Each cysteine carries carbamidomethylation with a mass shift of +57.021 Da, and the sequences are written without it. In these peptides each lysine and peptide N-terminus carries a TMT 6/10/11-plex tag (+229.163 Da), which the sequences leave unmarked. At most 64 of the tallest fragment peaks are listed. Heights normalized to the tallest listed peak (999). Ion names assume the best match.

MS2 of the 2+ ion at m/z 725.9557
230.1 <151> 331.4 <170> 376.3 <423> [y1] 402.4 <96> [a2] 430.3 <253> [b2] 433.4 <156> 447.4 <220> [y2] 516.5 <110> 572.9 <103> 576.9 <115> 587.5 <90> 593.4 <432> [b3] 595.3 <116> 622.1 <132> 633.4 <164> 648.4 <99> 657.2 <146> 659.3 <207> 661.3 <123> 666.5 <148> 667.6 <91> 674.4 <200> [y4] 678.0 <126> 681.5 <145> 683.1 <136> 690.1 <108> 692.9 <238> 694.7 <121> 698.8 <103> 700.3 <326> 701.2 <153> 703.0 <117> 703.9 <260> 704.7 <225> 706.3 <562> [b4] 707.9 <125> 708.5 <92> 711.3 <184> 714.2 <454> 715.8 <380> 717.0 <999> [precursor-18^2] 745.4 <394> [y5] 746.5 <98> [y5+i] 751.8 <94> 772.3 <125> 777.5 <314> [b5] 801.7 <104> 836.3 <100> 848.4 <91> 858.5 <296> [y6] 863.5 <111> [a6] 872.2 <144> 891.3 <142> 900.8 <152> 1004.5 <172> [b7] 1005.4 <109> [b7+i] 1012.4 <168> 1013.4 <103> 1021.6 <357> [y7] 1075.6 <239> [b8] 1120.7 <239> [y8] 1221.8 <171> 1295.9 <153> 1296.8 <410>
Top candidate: TVYLANLAK (99%)
Formula: C62[13C]8H117N13[15N]2O17 | Mass error: +0.5 ppm | Matched intensity: 43% | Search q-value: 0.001 | Species: Paratrimastix pyriformis | Neutral mass: 1449.897 Da | Cleavage: one end was not made by the enzyme | Order not fixed by the main ion series: N6-L7

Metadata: Derived from Paratrimastix pyriformis. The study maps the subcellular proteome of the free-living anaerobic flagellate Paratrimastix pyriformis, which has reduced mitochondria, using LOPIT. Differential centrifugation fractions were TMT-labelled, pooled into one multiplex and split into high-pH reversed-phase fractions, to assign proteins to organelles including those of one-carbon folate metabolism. Recorded for this sample: material: cells; tmt channels: differential centrifugation subcellular fractions (LOPIT). The proteins underwent trypsin digestion. Peptides were fragmented with CID and the spectra were recorded on Orbitrap Fusion. Fragment tolerance: 0.5 m/z.